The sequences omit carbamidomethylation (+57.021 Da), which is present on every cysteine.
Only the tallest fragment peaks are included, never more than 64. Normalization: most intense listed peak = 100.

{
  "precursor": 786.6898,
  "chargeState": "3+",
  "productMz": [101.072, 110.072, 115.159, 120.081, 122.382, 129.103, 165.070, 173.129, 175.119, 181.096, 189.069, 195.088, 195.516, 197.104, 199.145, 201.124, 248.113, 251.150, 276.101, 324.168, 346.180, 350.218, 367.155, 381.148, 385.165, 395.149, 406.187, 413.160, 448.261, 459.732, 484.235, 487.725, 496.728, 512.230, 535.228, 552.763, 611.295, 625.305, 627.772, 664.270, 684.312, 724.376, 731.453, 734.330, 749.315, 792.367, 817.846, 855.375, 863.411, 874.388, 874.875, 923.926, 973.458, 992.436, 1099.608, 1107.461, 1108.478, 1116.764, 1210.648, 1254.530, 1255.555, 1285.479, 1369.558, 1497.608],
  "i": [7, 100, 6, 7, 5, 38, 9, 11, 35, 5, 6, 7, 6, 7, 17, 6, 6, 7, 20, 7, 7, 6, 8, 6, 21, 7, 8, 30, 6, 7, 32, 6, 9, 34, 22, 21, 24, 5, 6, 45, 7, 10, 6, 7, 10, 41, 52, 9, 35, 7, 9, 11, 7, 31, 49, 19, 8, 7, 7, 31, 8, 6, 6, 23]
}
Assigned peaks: 175.119 is y1 +R; 406.187 is y3 +CA; 535.228 is y4 +E; 664.270 is y5 +E; 792.367 is y6 +K; 863.411 is y7 +A; 992.436 is y8 +E; 496.728 is y8²⁺; 1107.461 is y9 +D; 1254.530 is y10 +F; 627.772 is y10²⁺; 1369.558 is y11 +D; 1497.608 is y13 +GA; 749.315 is y13²⁺; 817.846 is y14²⁺ +H; 874.388 is y15²⁺ +L; 923.926 is y16²⁺ +V; 973.458 is y17²⁺ +V; 189.069 is b2 +MG; 276.101 is b3 +S; 413.160 is b4 +H; 512.230 is b5 +V; 611.295 is b6 +V; 724.376 is b7 +L; 459.732 is b9²⁺ +HG; 552.763 is b11²⁺ +AD; 487.725 is y8-H2O²⁺; 395.149 is b4-H2O; 385.165 is a4; 484.235 is a5; 195.088 is HG internal; 199.145 is VV internal; 251.150 is LH internal; 324.168 is SHV internal; 350.218 is VLH internal; 381.148 is HGAD internal; 110.072 is imm(H); 120.081 is imm(F)
Suggested sequence: MGSHVVLHGADFDEAKEECAR
Confidence: 99%
Other candidates: none
PTMs: only the fixed ones; Calculated monoisotopic mass: 2357.0529 Da; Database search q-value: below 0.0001; Measured neutral mass: 2357.048 Da

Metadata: The biological material was derived from Neurospora crassa. The sample: strain: FGSC 2489; genotype: wild type; medium: Vogel's salts, pre-grown on 2% sucrose; treatment: cellobiose; dose: 0.5%; time: 2 minute. Enzyme: trypsin. Instrument: Q Exactive.